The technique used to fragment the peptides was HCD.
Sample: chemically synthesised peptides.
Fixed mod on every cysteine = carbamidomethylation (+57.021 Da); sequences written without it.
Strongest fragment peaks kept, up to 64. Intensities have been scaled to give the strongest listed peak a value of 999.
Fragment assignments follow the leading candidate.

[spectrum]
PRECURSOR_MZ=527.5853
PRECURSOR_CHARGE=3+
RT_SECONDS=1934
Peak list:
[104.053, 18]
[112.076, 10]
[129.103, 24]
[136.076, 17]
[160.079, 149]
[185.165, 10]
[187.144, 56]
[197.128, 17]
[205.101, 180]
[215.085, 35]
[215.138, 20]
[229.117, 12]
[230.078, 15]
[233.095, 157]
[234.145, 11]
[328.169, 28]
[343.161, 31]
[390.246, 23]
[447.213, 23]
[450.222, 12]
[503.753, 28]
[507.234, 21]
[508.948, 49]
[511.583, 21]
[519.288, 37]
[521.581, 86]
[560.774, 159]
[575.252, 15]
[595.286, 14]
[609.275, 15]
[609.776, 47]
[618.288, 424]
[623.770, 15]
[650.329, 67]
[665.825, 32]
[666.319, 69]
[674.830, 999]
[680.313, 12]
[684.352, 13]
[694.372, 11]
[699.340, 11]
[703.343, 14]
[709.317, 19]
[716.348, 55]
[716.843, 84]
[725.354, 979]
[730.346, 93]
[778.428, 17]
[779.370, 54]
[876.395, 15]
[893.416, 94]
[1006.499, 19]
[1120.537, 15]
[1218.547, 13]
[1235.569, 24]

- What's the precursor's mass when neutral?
  From (m/z − 1.00728) × 3 we get 1579.734 Da.

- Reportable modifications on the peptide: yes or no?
  No, none.

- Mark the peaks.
  104.05: immonium M
129.10: y1-H2O
187.14: int. TI-CO
197.13: int. TI-H2O
205.10: a2
215.09: b2-H2O
215.14: int. TI
229.12: int. ID
230.08: int. DN
233.10: b2
234.15: y2
328.17: b3-H2O
343.16: int. IDN
390.25: y3
447.21: y7^2+
450.22: y11^3+
503.75: y8^2+
519.29: y4
521.58: p-H2O^3+
560.77: y9^2+
575.25: b5
609.78: y10-NH3^2+
618.29: y10^2+
650.33: y5
665.83: y11-H2O^2+
666.32: y11-NH3^2+
674.83: y11^2+
716.35: y12-H2O^2+
716.84: y12-NH3^2+
725.35: y12^2+
779.37: y6
876.40: y7-NH3
893.42: y7
1006.50: y8
1120.54: y9
1218.55: y10-NH3
1235.57: y10

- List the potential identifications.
  MTIDNLNEMERSK 99%